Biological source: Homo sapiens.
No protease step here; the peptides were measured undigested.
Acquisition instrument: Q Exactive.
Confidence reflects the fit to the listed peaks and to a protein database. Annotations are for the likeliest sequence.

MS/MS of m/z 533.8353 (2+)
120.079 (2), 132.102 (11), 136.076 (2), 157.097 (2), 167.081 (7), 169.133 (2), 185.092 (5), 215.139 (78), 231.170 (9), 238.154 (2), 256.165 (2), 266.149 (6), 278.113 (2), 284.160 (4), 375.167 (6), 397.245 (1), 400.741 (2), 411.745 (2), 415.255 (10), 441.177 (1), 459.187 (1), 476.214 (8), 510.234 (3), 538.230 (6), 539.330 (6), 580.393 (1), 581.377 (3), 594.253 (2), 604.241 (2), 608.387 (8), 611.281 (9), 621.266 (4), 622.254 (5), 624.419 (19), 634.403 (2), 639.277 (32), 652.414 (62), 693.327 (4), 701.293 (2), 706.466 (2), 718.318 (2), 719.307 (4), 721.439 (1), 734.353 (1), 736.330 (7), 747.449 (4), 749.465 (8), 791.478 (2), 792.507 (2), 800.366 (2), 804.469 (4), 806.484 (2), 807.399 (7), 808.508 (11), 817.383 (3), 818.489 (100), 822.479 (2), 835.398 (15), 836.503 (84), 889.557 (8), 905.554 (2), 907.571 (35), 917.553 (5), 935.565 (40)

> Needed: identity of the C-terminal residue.
L/I (leucine or isoleucine).

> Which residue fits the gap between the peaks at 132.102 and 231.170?
The observed gap, 99.068, agrees with the residue mass of valine (V), 99.068.

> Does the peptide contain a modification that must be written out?
Modifications to report: none.

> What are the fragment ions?
y1 +I at 132.102; y2 +V at 231.170; y4 +PS at 415.255; b5 at 539.330; b6 +L at 652.414; b7 +P at 749.465; b8 +S at 836.503; b9 +V at 935.565; y4-H2O at 397.245; b6-H2O at 634.403; b8-H2O at 818.489; b9-H2O at 917.553; a6 at 624.419; a8 at 808.508; a9 at 907.571; int(PS-CO) at 157.097; int(PS-H2O) at 167.081; int(PS) at 185.092; int(LT) at 215.139; int(PSV-H2O) at 266.149; int(PSV) at 284.160; int(PRLTL) at 581.377

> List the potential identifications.
APRLTLPSVI, 0.99

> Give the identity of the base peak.
m/z 818.489 is assigned as b8-H2O, that is, the first 8 residues (APRLTLPS), charge 1+ after loss of water.

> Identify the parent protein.
Zinc finger and BTB domain-containing protein 9 (ZBTB9, Q96C00), residues 82 to 91.

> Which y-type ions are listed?
y1, y2 and y4.

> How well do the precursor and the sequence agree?
Against the calculated m/z of 533.8346, the error is +1.3 ppm.